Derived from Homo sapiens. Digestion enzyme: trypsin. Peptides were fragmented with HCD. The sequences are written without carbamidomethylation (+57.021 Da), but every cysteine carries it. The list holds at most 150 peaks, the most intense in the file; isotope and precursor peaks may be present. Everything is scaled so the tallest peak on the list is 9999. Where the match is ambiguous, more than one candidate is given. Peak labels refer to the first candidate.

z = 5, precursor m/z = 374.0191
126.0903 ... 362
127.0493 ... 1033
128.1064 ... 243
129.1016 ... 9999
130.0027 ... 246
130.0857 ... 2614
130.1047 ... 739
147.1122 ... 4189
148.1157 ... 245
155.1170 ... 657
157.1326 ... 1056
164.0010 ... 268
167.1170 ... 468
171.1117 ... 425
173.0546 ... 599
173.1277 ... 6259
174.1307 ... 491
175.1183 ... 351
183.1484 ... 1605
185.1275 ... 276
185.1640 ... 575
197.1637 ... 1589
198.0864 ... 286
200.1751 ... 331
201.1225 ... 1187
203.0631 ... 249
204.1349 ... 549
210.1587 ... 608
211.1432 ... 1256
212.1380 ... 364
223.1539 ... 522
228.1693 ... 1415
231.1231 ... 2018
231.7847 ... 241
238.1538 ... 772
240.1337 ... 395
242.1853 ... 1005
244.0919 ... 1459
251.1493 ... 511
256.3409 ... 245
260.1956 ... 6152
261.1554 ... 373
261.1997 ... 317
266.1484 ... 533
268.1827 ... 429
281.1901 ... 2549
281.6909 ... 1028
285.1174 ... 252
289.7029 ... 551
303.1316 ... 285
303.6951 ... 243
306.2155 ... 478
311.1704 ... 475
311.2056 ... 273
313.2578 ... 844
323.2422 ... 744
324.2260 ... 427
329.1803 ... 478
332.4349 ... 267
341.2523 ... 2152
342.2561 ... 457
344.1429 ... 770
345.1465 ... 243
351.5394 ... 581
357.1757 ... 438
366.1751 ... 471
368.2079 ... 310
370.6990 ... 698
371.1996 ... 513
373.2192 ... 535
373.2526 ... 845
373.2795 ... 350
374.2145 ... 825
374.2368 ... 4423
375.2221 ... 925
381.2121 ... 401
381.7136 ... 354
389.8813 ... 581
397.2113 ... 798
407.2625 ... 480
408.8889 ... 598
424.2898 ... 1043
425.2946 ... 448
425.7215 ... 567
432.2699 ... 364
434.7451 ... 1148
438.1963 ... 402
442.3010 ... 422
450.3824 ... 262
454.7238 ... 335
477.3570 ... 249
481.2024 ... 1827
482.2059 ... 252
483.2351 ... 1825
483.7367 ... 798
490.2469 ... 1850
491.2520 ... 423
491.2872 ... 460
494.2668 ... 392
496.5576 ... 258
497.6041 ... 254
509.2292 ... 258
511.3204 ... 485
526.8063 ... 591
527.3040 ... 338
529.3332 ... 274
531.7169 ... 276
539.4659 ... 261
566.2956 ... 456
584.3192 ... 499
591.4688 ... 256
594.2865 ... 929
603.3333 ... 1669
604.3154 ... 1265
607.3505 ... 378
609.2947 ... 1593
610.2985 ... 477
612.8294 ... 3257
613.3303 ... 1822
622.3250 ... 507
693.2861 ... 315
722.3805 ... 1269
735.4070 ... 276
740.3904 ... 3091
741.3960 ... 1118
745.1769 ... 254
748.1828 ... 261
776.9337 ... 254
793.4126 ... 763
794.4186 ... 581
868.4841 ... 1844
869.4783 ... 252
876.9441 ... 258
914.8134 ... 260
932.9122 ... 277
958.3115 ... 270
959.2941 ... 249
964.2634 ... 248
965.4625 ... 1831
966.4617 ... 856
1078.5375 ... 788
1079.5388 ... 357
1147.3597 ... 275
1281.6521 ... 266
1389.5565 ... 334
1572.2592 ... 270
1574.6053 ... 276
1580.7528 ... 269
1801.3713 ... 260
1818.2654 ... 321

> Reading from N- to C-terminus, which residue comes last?
Residue: lysine (K).

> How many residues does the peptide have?
Number of residues: 17.

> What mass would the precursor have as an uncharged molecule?
Neutral mass = 5 × (m/z − 1.00728) = 1865.059 Da.

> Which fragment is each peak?
y1-18 at 129.1016, y1-17 at 130.0857, y1-18 13C at 130.1047, y1 at 147.1122, y1 13C at 148.1157, internal AI-28 at 157.1326, internal LG at 171.1117, internal GD at 173.0546, internal SL-28 at 173.1277, internal SL-28 13C at 174.1307, internal AI at 185.1275, a2 at 200.1751, internal SL at 201.1225, b2-18 at 210.1587, b2-17 at 211.1432, internal HL-28 at 223.1539, b2 at 228.1693, y2-18 at 242.1853, internal GDA at 244.0919, internal HL at 251.1493, y2 at 260.1956, y2 13C at 261.1997, a3 at 313.2578, b3-18 at 323.2422, b3-17 at 324.2260, b3 at 341.2523, b3 13C at 342.2561, internal LDD at 344.1429, internal LDD 13C at 345.1465, y9^3 at 351.5394, internal LGDA at 357.1757, internal HLD at 366.1751, y6^2 at 370.6990, y6^2 13C at 371.1996, y10^3 at 389.8813, y11^3 at 408.8889, b4-18 at 424.2898, b4-18 13C at 425.2946, y7^2 at 434.7451, b4 at 442.3010, internal HLDD at 481.2024, internal HLDD 13C at 482.2059, y4 at 490.2469, y4 13C at 491.2520, y8^2 at 491.2872, internal KHLD at 494.2668, b5-18 at 511.3204, y9^2 at 526.8063, y9^2 13C at 527.3040, b5 at 529.3332, y10^2 at 584.3192, y5 at 603.3333, y11-17^2 at 604.3154, y11^2 at 612.8294, y11^2 13C at 613.3303, y6-18 at 722.3805, y6 at 740.3904, y6 13C at 741.3960, y7 at 868.4841

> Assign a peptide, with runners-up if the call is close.
KVLTSLGDAIKHLDDLK (very strong, 99%)

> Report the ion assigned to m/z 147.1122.
m/z: 147.1122 | Ion: y1 | Description: the last residue (K), charge 1+